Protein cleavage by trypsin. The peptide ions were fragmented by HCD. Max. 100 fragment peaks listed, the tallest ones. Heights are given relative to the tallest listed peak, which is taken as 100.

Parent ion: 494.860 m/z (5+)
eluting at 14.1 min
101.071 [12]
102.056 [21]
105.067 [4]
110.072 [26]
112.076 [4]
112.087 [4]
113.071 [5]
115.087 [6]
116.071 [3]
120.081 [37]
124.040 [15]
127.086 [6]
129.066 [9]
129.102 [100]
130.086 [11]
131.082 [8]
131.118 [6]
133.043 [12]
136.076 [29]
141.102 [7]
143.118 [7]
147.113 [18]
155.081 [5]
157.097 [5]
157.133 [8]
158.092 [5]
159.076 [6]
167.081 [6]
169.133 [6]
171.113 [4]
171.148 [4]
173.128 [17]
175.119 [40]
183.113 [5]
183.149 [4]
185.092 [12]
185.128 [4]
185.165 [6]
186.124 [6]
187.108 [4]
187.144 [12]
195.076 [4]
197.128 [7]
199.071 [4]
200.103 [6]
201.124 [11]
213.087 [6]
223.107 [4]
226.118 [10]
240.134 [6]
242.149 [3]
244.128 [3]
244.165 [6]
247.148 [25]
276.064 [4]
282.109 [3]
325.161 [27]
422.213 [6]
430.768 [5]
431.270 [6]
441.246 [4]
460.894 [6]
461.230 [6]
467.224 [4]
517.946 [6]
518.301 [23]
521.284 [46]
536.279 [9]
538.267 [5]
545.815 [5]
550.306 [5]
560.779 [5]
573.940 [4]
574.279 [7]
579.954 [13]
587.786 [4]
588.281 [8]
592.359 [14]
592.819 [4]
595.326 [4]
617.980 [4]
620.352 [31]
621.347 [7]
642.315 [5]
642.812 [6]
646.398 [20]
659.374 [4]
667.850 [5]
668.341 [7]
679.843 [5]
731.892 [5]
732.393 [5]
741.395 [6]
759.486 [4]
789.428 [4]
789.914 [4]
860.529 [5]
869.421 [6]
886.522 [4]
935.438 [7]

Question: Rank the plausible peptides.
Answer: [Gln->pyro-Glu]-QGRPVVIC[Carbamidomethyl]DKEDTETIKNTKR (prob. 0.99)

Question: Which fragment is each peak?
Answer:
- 101.07: imm. Q
- 102.06: imm. E
- 112.09: imm. R-NH3
- 133.04: imm. C(cam)
- 158.09: y_1-NH3
- 175.12: y_1
- 325.16: b_3
- 422.21: b_4
- 430.77: y_7²⁺
- 460.89: b_12³⁺
- 461.23: b_12³⁺ M+1
- 518.30: y_4
- 521.28: b_5
- 545.82: y_9²⁺
- 579.95: y_14³⁺
- 592.36: a_6
- 620.35: b_6
- 646.40: y_5
- 667.85: y_11²⁺
- 731.89: y_12²⁺
- 732.39: y_12²⁺ M+1
- 759.49: y_6
- 860.53: y_7
- 869.42: y_14²⁺

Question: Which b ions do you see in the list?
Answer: b3, b4, b5, b6 and b12.